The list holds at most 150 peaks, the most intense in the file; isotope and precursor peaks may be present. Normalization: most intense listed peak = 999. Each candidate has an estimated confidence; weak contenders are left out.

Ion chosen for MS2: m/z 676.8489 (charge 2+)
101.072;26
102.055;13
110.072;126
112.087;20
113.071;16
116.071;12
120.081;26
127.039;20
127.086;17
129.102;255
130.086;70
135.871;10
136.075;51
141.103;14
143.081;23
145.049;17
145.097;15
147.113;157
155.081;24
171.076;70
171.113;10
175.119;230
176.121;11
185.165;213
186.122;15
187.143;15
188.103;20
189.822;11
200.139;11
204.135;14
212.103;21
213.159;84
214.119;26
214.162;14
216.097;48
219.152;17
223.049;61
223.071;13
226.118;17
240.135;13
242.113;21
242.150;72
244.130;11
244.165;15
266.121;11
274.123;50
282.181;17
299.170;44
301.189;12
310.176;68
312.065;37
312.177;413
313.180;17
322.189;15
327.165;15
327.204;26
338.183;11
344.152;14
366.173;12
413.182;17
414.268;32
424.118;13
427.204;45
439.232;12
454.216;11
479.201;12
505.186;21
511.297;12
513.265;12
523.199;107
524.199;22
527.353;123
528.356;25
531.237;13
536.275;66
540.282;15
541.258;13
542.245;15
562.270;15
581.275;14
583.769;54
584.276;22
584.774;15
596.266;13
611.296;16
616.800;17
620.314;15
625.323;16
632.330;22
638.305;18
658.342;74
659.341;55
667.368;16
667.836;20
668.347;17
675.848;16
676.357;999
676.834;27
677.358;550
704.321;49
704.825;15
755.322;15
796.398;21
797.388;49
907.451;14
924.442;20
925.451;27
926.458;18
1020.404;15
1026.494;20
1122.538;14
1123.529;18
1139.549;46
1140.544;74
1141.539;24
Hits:
#1 IVNTQEQLN(deam)HR: confident
Modified residues: deamidation on N9
Chemical formula: C56H93N19O20
Calculated monoisotopic mass: 1351.6844 Da
Explained intensity: 29%
Bonds covered: 10 of 10
Taxon: Homo sapiens
Order taken from the database: none
Identified fragments: 101.072 -> imm Q | 102.055 -> imm E | 110.072 -> imm H | 112.087 -> imm R-17 | 175.119 -> y1 | 176.121 -> y1 isotope | 185.165 -> a2 | 213.159 -> b2 | 214.162 -> b2 isotope | 310.176 -> b3-17 | 312.177 -> y2 | 313.180 -> y2 isotope | 327.204 -> b3 | 427.204 -> y3 | 454.216 -> y7-18(2+) | 540.282 -> y4 | 562.270 -> y9-17(2+) | 581.275 -> b10-17(2+) | 611.296 -> y10-18(2+) | 620.314 -> y10(2+) | 667.836 -> parent-18(2+) | 668.347 -> y5 | 797.388 -> y6 | 907.451 -> y7-18 | 925.451 -> y7 | 926.458 -> y7 isotope | 1026.494 -> y8 | 1122.538 -> y9-18 | 1123.529 -> y9-17 | 1140.544 -> y9 | 1141.539 -> y9 isotope

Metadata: Taxon: Homo sapiens. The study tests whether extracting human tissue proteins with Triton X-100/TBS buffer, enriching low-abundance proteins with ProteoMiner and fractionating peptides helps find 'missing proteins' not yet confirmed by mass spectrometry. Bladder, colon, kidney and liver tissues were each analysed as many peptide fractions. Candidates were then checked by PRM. Sample details: material: liver tissue; method: LC-MS/MS, Q Exactive HF. The protein sample was treated with trypsin for digestion. Fragmentation technique: HCD.